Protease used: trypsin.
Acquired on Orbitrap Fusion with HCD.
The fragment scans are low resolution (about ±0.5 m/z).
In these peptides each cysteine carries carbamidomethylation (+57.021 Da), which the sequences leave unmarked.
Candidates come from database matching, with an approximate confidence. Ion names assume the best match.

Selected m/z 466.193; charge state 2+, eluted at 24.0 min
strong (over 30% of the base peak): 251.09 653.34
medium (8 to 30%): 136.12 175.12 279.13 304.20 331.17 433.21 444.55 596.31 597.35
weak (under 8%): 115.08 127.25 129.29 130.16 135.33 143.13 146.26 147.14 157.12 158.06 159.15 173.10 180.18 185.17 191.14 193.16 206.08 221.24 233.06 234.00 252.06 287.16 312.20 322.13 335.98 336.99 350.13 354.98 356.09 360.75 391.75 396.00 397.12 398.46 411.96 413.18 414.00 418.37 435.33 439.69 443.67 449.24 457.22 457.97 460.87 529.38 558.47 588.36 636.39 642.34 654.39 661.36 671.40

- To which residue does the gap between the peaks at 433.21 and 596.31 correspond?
  Difference 163.10, in line with tyrosine (Y) (residue mass 163.06).

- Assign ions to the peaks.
  175.12 → y1
304.20 → y2
433.21 → y3
596.31 → y4
653.34 → y5
279.13 → b2
157.12 → y1-H2O
287.16 → y2-NH3
251.09 → a2
136.12 → immonium Y
654.39 → y5 isotope

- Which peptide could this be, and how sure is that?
  DYGYEER - 0.99